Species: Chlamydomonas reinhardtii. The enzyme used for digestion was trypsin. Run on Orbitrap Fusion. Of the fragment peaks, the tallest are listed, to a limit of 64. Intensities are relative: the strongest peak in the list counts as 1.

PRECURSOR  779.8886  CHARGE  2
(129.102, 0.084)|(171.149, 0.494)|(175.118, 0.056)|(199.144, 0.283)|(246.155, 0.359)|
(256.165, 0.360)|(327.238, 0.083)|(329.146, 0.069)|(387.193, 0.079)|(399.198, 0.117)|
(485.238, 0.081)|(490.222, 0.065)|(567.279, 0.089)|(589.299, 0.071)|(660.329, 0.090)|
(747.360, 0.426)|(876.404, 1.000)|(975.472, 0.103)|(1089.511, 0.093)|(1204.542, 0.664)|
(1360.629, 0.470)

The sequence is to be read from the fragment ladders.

For the precursor at m/z 779.8886 in charge state 2+, the neutral mass is 1557.763 Da.

y series, C-terminal residue first, counted from water plus a proton (19.018):
y1 175.118: +156.100 = R
y2 246.155: +71.037 = A
y4 490.222: +244.067 = tentatively D + E, order unknown
y6 660.329: +170.107 = tentatively A + V, or G + L/I, order unknown
y7 747.360: +87.031 = S
y8 876.404: +129.044 = E
y9 975.472: +99.068 = V
y10 1089.511: +114.039 = N
y11 1204.542: +115.031 = D
y? 1360.629: +156.087 = tentatively R, or G + V, order unknown
Last y ion to whole peptide (MH+): 198.14 = tentatively V + V

b series read N-terminus first; origin at a proton (1.007):
b2 199.144: +198.137 = tentatively V + V
b3 256.165: +57.021 = G

Given the precursor mass, the b ion at 256.165 and the y ion at 1204.542 break bonds that are 99.07 apart: V

The steps fix (198.137 Da)GVDNVES(170.107 Da)(244.067 Da)AR, where a mass stands for residues that they leave open.

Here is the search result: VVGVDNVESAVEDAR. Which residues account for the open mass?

The gap of 198.137 is VV, calculated 198.137.
The gap of 170.107 is AV, calculated 170.106.
The gap of 244.067 is ED, calculated 244.070.
The peptide's calculated mass is 1557.763 Da.

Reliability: 99%
Peak labels: 171.149: a_2, 175.118: y_1, 199.144: b_2, 246.155: y_2, 256.165: b_3, 329.146: int VDN, 490.222: y_4, 567.279: b_6-NH3, 660.329: y_6, 747.360: y_7, 876.404: y_8, 975.472: y_9, 1089.511: y_10, 1204.542: y_11, 1360.629: y_13